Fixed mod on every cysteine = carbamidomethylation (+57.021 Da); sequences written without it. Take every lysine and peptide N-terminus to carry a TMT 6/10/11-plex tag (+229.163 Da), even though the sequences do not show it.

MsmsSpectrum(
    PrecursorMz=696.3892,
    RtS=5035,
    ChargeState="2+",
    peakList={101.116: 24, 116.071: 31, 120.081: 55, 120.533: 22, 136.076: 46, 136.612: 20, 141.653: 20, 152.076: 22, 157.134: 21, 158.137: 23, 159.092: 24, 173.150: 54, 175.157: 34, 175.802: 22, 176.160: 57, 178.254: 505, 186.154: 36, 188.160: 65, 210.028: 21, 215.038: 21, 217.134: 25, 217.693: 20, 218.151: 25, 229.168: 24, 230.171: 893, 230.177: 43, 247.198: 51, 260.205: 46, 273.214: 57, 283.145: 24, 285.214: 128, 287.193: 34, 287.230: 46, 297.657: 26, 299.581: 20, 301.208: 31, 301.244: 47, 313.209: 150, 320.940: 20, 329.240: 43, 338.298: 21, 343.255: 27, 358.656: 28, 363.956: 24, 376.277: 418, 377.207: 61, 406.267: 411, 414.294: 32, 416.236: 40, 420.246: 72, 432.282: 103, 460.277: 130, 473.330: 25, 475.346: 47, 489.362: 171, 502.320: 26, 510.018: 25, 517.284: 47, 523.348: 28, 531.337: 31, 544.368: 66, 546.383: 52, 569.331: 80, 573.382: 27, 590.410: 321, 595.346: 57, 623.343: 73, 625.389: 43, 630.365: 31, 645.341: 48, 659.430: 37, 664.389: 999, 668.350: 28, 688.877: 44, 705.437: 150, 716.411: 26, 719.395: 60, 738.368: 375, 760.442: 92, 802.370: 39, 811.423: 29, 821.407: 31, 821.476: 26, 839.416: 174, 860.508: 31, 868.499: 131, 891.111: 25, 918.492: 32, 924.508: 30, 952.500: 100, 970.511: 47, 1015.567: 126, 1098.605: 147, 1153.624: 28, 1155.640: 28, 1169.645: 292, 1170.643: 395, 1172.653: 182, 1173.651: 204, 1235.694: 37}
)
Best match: M[Oxidation]FYDTLK, near certain, 99%
PTMs: oxidation on M1 | Formula: C59[13C]8H104N10[15N]2O17S | Calculated monoisotopic mass: 1390.7572 Da | Error: +4.8 ppm | Cleavages seen: 6 of 6 | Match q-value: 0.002 | From protein: Nuclease SbcCD subunit D (sbcD, B8FW37) | Species: Desulfitobacterium hafniense | Residues the ladder does not order: none
Matched peaks:
immonium F 120.081
immonium Y 136.076
tag ion 230.171
y1 376.277
b1 377.207
b2-CH4SO 460.277
y2 489.362
y3-NH3 573.382
y3 590.410
b3-CH4SO 623.343
precursor-CH4SO^2 664.389
y4 705.437
b4-CH4SO 738.368
b4 802.370
b5-CH4SO 839.416
y5 868.499
b6-CH4SO 952.500
y6 1015.567

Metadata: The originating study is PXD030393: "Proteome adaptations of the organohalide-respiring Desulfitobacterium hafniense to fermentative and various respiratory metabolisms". Sampled organism(s): Desulfitobacterium hafniense DCB-2. The sample: strain: DCB-2; material: cells; extract: OFF-Gel peptide fraction; fraction: 06. Cleavage enzyme: trypsin. Precursors were fragmented using HCD; instrument: Orbitrap Fusion Lumos.